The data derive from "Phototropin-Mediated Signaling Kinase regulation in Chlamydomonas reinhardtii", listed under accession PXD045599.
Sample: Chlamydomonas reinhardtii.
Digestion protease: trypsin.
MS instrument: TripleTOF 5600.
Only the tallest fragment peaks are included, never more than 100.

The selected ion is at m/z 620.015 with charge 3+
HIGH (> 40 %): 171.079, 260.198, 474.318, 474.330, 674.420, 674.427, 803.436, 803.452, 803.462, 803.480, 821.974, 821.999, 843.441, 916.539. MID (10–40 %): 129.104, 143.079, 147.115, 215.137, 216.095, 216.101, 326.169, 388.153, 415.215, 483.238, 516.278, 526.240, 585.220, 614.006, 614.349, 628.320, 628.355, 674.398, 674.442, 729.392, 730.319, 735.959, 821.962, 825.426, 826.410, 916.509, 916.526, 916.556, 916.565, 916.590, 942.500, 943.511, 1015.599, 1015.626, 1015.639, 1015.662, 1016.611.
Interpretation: NTGDVDKLVLEAETILK (prob. 99%)
Molecular formula: C81H140N20O29; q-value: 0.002; Protein match: ATP synthase subunit b', chloroplastic (ATPF2, A8J785); Residues: 117-133; Protein's organism: Chlamydomonas reinhardtii; Observed mass: 1857.023 Da; Termini: one end was not made by the enzyme; Order not fixed by the main ion series: N1-T2, G3-D4, V5-L8, T14-I15
Peak labels: y8 at 916.539, y2 at 260.198, y4 at 474.330, y7 at 803.452, y1-H2O at 129.104, y1 at 147.115, b2 at 216.095, b4 at 388.153, b6-NH3 at 585.220, prec-H2O+++ at 614.006, b12++ at 628.320, y6 at 674.398, y15++ at 821.962, b8-H2O at 825.426, b8-NH3 at 826.410, b9 at 942.500, b9 M+1 at 943.511, y9 at 1015.599